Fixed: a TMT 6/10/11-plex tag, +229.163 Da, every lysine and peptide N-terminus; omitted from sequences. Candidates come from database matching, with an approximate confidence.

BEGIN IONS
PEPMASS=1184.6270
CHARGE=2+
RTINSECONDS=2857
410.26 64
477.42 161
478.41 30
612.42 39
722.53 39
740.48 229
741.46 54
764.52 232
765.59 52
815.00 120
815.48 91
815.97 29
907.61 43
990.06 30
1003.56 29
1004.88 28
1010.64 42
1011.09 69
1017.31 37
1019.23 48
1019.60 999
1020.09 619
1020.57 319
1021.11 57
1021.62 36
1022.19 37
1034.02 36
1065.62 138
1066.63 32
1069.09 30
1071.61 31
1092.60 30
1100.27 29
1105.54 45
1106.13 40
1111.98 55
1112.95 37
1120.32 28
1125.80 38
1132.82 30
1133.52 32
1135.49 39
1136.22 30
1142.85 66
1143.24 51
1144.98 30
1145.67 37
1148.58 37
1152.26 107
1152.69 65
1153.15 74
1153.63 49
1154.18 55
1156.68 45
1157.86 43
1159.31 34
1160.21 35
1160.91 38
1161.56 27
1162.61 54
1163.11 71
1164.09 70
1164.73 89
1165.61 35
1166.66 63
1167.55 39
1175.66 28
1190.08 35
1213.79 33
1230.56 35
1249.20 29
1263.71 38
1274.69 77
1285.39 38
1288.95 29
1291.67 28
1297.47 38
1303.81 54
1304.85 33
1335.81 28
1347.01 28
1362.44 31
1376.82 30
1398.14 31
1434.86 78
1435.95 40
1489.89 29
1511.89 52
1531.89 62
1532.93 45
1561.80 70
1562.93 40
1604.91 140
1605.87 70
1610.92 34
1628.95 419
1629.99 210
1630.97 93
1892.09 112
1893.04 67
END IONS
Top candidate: TPPSQPPGNVVWN(+0.98)ATDTK (very strong, 99%)
PTMs: deamidation on N13; Theoretical neutral mass: 2367.2476 Da; Matched intensity: 49%; Backbone bonds with an ion: 11 of 17; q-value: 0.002; Protein match: Contactin-3 (Cntn3, Q07409); Protein positions: 901-918; Organism: Mus musculus; Order not fixed by the main ion series: P2-S4, G8-N9, A14-D16, T17-K18
Matched peaks:
410.26	b(2)-H2O
477.42	y(2)
478.41	y(2) 13C
612.42	b(4)
722.53	b(5)-H2O
740.48	b(5)
741.46	b(5) 13C
764.52	y(5)
765.59	y(5) 13C
815.00	y(13)(2+)
1019.60	y(17)(2+)
1065.62	y(7)
1066.63	y(7) 13C
1164.73	y(8)
1165.61	y(8) 13C
1263.71	y(9)
1303.81	b(11)
1304.85	b(11) 13C
1434.86	y(11)
1435.95	y(11) 13C
1489.89	b(12)
1531.89	y(12)
1532.93	y(12) 13C
1604.91	b(13)
1605.87	b(13) 13C
1610.92	y(13)-H2O
1628.95	y(13)
1629.99	y(13) 13C
1892.09	b(16)
1893.04	b(16) 13C

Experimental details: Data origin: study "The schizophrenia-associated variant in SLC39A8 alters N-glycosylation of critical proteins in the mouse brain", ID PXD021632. Sample source (organism): Mus musculus. Experimental condition: material: cerebral cortex; time: adult; extract: N-glycopeptides (HILIC and multi-lectin enrichment, PNGase F deglycosylated); fraction: 9. Digestion: trypsin. The fragmentation method was CID, and the measurements were made on Orbitrap Fusion Lumos. Fragment masses are of low resolution, good to about 0.5 m/z.